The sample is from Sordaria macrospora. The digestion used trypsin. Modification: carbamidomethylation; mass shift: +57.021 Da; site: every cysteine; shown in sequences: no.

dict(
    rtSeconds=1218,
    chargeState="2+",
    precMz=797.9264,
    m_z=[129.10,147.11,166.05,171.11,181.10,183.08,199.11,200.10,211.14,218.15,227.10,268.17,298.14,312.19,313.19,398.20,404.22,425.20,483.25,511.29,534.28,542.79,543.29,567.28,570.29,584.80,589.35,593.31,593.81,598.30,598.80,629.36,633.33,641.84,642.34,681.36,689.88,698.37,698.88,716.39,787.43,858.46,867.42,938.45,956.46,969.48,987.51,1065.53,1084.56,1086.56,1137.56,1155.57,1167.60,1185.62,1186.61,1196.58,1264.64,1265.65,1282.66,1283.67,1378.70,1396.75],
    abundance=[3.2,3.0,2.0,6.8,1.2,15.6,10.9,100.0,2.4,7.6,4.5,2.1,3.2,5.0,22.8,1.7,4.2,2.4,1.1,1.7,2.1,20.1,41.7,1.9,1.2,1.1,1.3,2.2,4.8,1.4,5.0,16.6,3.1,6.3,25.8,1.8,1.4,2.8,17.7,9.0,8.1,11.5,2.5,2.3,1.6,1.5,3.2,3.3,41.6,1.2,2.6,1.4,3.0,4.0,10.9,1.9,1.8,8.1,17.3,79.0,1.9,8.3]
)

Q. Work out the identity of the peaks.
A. 129.10 is y1-18, 147.11 is y1, 171.11 is internal-PT-28, 181.10 is internal-PT-18, 183.08 is b2-17, 199.11 is internal-PT, 200.10 is b2, 211.14 is internal-LP, 218.15 is y2, 227.10 is internal-PE, 298.14 is internal-PEA, 312.19 is internal-LPT, 313.19 is b3, 404.22 is y4, 425.20 is internal-PTPE, 483.25 is internal-PKGEA, 511.29 is b5, 542.79 is y11^2+, 567.28 is internal-PTPEAA, 593.31 is y12^2+, 629.36 is y6, 641.84 is y13^2+, 698.37 is y14^2+, 716.39 is y7, 787.43 is y8, 858.46 is y9, 987.51 is y10, 1084.56 is y11, 1167.60 is y12-18, 1185.62 is y12, 1265.65 is y13-17, 1282.66 is y13

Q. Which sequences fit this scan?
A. AQLPTPEAASPKGEAK
Confidence: 0.99

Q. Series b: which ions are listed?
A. b2, b3 and b5.